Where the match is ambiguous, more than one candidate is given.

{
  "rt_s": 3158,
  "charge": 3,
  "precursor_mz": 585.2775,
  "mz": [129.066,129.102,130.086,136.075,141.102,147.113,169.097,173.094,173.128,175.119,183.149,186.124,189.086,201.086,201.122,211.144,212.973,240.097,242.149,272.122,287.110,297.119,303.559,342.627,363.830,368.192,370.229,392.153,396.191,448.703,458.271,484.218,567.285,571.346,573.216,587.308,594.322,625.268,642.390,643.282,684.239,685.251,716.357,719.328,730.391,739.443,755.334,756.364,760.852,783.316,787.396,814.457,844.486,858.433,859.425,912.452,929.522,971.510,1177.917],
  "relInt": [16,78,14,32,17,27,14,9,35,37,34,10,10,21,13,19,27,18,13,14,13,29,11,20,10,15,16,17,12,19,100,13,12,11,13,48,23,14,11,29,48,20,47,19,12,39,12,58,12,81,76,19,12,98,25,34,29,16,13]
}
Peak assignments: y1 +R 175.119, y4 +PSV 458.271, y5 +E 587.308, y6 +E 716.357, y7 +A 787.396, y8 +A 858.433, y9 +L 971.510, b5 684.239, b6 +V 783.316, AAE internal 272.122
Call: NM[Oxidation]M[Oxidation]FQVLAAEEPSVR, confident, 99%
Modifications: oxidation on M2 and oxidation on M3
Chemical formula: C74H120N20O25S2
Calculated monoisotopic mass: 1752.8175 Da
Matched intensity: 36%
Backbone bonds with an ion: 8 of 14
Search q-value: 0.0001
Species: Bos taurus
Measured neutral mass: 1752.811 Da
Order not fixed by the main ion series: N1-Q5, P12-V14

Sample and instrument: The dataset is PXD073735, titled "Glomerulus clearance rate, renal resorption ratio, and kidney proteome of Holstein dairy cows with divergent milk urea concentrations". The specimen is from Bos taurus. Conditions of this sample: strain: German Holstein; material: kidney cortex and medulla; medium: total mixed ration, 15% crude protein. Proteolysis was carried out with trypsin. Measured on Q Exactive HF.